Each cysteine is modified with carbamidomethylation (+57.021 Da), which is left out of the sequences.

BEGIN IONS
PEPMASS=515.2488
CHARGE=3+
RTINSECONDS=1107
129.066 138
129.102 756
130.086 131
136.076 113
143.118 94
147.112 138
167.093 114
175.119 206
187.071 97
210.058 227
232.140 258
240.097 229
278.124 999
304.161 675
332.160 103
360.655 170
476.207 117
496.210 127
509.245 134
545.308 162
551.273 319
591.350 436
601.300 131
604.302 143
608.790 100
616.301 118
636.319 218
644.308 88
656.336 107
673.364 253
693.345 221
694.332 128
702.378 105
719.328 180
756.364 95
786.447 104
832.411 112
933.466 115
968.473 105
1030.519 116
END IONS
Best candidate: QQADAPTLDKEDGR
Reliability: confident
Calculated mass: 1542.7274 Da; Share of listed intensity explained: 27%; Bond coverage: 11 of 13; Source protein: Putative Superkiller viralicidic activity 2 family 2 (TGGT1_213770, S7UNI4); Location: 164-177; Stretches of unproven order: E11-D12
Fragment ions: 175.12 (y1), 232.14 (y2), 476.21 (y4), 604.30 (y5), 719.33 (y6), 832.41 (y7), 933.47 (y8), 1030.52 (y9), 551.27 (y10²⁺), 608.79 (y11²⁺), 644.31 (y12²⁺), 240.10 (b2-NH3), 496.21 (b5-H2O), 509.25 (p-H2O³⁺)

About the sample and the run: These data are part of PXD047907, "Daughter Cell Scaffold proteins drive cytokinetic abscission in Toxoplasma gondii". Sample from Toxoplasma gondii GT1. The sample: material: tachyzoites. For digestion, trypsin was used. Instrument = Q Exactive.